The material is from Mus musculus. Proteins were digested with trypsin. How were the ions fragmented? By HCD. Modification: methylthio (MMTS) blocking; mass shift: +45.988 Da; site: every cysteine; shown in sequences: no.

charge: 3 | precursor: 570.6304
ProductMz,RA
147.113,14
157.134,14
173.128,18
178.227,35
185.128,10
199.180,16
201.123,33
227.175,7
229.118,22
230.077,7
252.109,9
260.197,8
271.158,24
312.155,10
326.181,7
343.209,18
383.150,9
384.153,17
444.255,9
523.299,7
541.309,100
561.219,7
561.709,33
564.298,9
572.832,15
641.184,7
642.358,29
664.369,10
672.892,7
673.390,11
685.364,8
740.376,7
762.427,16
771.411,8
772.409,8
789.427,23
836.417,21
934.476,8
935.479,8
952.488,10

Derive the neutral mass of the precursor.
1708.869 Da; that is (m/z − 1.00728) times 3.

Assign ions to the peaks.
mz,ion
201.123,a2
229.118,b2
271.158,y5^2+
326.181,y3-NH3
343.209,y3
444.255,y4
523.299,y5-H2O
541.309,y5
642.358,y6
740.376,b7-H2O
771.411,y7-H2O
772.409,y7-H2O isotope
789.427,y7
934.476,y8-H2O
935.479,y8-H2O isotope
952.488,y8

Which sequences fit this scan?
VESLESLYFTPTPAR
Estimated probability: 99%

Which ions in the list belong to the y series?
y3, y4, y5, y6, y7 and y8.

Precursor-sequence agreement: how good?
m/z (calc) = 570.6297; error = +1.3 ppm.